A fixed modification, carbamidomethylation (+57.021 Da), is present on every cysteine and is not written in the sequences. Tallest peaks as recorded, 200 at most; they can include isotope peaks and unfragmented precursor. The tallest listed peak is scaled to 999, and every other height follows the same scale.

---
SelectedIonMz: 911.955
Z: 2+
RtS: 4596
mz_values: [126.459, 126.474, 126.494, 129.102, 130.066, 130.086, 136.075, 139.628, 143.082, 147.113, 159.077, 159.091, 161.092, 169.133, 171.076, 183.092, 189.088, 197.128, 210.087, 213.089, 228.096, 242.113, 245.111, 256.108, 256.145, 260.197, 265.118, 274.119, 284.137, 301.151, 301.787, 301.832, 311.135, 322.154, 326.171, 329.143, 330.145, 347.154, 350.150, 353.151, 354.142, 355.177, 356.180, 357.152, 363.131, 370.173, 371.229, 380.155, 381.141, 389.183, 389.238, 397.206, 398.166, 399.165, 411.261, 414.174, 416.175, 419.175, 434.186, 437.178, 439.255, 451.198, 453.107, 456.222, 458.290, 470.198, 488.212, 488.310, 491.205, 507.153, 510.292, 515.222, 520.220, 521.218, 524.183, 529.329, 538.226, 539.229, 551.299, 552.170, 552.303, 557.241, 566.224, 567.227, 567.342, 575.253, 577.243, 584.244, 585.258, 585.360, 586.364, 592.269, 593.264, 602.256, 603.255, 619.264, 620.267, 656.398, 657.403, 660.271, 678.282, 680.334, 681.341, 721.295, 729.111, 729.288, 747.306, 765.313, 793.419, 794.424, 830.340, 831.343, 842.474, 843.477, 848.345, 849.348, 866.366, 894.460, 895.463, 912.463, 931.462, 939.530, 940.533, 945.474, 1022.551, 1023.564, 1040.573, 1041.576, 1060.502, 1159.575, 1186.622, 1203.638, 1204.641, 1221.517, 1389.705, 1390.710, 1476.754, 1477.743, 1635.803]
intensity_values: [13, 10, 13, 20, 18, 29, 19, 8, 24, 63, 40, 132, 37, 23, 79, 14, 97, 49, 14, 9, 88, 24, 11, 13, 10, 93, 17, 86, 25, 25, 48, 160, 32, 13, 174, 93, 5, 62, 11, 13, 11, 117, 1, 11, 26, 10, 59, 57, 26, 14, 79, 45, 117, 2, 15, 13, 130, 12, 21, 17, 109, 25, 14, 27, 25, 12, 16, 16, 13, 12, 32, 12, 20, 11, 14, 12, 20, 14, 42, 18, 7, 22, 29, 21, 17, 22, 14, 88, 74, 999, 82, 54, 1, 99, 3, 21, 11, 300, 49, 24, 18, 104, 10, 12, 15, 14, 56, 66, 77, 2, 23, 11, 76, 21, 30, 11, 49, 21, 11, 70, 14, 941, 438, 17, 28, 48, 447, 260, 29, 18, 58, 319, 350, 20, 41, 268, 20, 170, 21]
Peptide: STGTSWYTPWAPVEIK
Confidence: confident, 99%
Chemical formula: C86H123N19O25
Calculated mass: 1821.8938 Da
From protein: Beta-hexosaminidase (SMACR_04610, A0A8S9A4X4)
Protein's organism: Sordaria macrospora
Neutral mass: 1821.895 Da
Peak identities:
y1: 147.113
y2: 260.197
y3: 389.238
y4: 488.310
y5: 585.360
y6: 656.398
y7: 842.474
y8: 939.530
y9: 1040.573
y10: 1203.638
y11: 1389.705
y12: 1476.754
b2: 189.088
b4: 347.154
b5: 434.186
y1-18: 129.102
y1-17: 130.086
y3-18: 371.229
y5-18: 567.342
y9-18: 1022.551
y9-17: 1023.564
y10-17: 1186.622
b2-18: 171.076
b3-18: 228.096
b4-18: 329.143
b5-18: 416.175
b6-18: 602.256
b7-18: 765.313
b8-18: 866.366
a2: 161.092
int(TG): 159.077
int(PV-28): 169.133
int(PV): 197.128
int(SW-18): 256.108
int(PW-28): 256.145
int(YT): 265.118
int(SW): 274.119
int(PW): 284.137
int(WY-28): 322.154
int(PVE): 326.171
int(WY): 350.150
int(PWA): 355.177
int(APVE): 397.206
int(PVEI): 439.255
int(WYT): 451.198
int(TPWA): 456.222
int(TSWY): 538.226
int(PWAPV): 551.299
int(PWAPVE): 680.334
Imm-Y: 136.075
Imm-W: 159.091
b4-18 M+1: 330.145
int(PWA) M+1: 356.180
int(TSWY) M+1: 539.229
int(PWAPV) M+1: 552.303
y5 M+1: 586.364
b6-18 M+1: 603.255
y6 M+1: 657.403
int(PWAPVE) M+1: 681.341
y7 M+1: 843.477
y8 M+1: 940.533
y9 M+1: 1041.576
y10 M+1: 1204.641

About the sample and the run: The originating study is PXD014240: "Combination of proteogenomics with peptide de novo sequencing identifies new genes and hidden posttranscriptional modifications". This one is from Sordaria macrospora. Experimental condition: strain: R19027 (wild type); genotype: wild type; genome: PRJNA391581; material: mycelium; time: 7 days; medium: BMM liquid medium; method: trypsin digestion, pH 8. The proteins underwent trypsin digestion.